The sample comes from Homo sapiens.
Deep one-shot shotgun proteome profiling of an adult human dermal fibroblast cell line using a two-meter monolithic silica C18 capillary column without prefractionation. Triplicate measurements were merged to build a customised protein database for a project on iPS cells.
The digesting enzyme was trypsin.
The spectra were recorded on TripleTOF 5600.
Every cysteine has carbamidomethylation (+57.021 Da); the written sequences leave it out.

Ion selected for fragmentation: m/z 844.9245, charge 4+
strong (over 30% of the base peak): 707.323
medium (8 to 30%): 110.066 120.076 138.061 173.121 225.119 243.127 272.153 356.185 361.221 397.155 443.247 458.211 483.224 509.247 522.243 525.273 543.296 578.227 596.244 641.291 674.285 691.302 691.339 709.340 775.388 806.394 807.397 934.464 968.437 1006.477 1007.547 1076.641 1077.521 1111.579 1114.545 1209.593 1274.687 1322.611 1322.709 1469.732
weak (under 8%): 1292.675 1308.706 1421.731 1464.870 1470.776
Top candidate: NGAEHSLPTLGLTNNQLFFLGFAQVWCSVR (confidence 0.90)
Calculated monoisotopic mass: 3375.6823 Da | Precursor error: -4.0 ppm | Intensity explained: 36% | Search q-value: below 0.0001 | From protein: Endothelin-converting enzyme 1 (ECE1, P42892) | Protein positions: 689-718 | Organism: Homo sapiens | Neutral mass: 3375.669 Da
Annotation: 361.221 = y3+; 578.227 = b6-H2O+; 596.244 = b6+; 691.302 = b7-H2O+; 707.323 = y5+; 709.340 = b7+; 806.394 = b8+; 934.464 = y7+; 1077.521 = b11+; 1209.593 = y10+; 1469.732 = y12+